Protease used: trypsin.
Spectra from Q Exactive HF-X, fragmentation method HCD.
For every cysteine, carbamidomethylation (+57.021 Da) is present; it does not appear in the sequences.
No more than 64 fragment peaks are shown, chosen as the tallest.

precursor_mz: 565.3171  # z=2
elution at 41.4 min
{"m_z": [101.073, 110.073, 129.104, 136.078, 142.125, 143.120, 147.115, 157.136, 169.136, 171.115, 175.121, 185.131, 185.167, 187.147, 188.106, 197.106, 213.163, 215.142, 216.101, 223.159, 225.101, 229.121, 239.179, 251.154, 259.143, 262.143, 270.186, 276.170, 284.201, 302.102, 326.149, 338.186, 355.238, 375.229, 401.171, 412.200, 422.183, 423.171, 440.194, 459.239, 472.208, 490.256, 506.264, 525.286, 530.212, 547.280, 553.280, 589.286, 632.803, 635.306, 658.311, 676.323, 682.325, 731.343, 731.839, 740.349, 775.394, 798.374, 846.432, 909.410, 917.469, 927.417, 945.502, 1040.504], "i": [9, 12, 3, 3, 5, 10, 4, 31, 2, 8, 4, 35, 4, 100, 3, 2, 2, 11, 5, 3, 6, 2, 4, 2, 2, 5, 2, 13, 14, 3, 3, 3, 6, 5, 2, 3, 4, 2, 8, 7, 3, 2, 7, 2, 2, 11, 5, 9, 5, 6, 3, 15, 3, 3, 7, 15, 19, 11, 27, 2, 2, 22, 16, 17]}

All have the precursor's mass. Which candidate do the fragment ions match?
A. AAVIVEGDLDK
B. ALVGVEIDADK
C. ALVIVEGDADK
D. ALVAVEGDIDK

D, which is ALVAVEGDIDK.

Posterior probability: 99%
Matched peaks:
147.12 → y1
262.14 → y2
375.23 → y3
490.26 → y4
547.28 → y5
676.32 → y6
775.39 → y7
846.43 → y8
945.50 → y9
185.13 → b2
284.20 → b3
355.24 → b4
129.10 → y1-H2O
658.31 → y6-H2O
157.14 → a2
270.19 → int VAV
302.10 → int EGD
401.17 → int VEGD